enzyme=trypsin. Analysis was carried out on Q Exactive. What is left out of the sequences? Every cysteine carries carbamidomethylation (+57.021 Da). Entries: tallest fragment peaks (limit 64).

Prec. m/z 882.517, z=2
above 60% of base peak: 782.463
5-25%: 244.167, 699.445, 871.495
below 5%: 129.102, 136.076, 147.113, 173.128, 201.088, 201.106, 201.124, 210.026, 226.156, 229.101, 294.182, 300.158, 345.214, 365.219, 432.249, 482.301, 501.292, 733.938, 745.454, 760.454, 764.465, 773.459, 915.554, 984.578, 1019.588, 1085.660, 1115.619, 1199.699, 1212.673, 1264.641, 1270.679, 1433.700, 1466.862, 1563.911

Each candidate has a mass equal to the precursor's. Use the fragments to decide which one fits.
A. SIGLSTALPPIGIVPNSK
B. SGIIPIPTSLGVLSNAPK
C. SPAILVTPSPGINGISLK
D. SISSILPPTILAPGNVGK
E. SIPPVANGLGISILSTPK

Candidate E: SIPPVANGLGISILSTPK.

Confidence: very high
Fragment annotation:
  129.102 y(1)-H2O
  147.113 y(1)
  173.128 a(2)
  201.124 b(2)
  226.156 y(2)-H2O
  244.167 y(2)
  294.182 internal-PPV
  345.214 y(3)
  365.219 internal-PPVA
  432.249 y(4)
  733.938 y(15)^2
  745.454 y(7)
  773.459 y(16)-H2O^2
  782.463 y(16)^2
  915.554 y(9)
  1019.588 b(11)
  1085.660 y(11)
  1199.699 y(12)
  1466.862 y(15)
  1563.911 y(16)
Probably co-isolated: ADIEQLSGNKVDYPMIGDPTLAVAK (3+, m/z 882.45): b(3) 300.158, y(7) 699.445, y(9) 871.495, y(10) 984.578, y(11) 1115.619, y(12) 1212.673, b(13) 1433.700